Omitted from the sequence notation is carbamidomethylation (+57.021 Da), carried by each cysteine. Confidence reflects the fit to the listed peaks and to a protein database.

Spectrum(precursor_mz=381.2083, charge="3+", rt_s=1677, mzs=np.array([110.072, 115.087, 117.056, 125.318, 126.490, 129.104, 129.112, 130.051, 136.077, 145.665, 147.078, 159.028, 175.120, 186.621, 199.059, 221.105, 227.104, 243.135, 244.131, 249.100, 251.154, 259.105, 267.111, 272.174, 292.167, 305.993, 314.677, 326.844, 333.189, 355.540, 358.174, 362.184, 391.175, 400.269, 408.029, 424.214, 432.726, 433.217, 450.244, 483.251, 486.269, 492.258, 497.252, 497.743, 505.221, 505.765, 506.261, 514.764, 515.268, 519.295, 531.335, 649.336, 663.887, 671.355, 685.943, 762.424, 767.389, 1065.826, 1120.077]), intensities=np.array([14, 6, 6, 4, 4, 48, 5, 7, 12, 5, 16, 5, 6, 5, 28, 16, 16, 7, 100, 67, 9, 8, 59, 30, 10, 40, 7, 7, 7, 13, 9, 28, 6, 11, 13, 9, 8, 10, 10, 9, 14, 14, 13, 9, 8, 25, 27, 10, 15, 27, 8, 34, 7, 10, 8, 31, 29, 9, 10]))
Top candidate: IEHLYKNPQ (prob. 99%)
Modified residues: none | Formula: C52H80N14O15 | Precursor error: +9.0 ppm | Protein match: GDP-mannose 4,6 dehydratase (GMDS, O60547) | Residues: 65-73 | Taxon: Homo sapiens | Neutral mass: 1140.603 Da
Labelled peaks: {"H immonium": 110.07, "y1-NH3": 130.05, "Y immonium": 136.08, "y1": 147.08, "y2-NH3": 227.10, "b2": 243.14, "y2": 244.13, "y3": 358.17, "b3-H2O": 362.18, "y7 2+": 450.24, "y4": 486.27, "y8-H2O 2+": 505.77, "y8-NH3 2+": 506.26, "y8 2+": 514.76, "int. LYKN": 519.30, "y5": 649.34, "y6": 762.42}

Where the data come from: Sample source (organism): Homo sapiens. Fragmentation technique: HCD.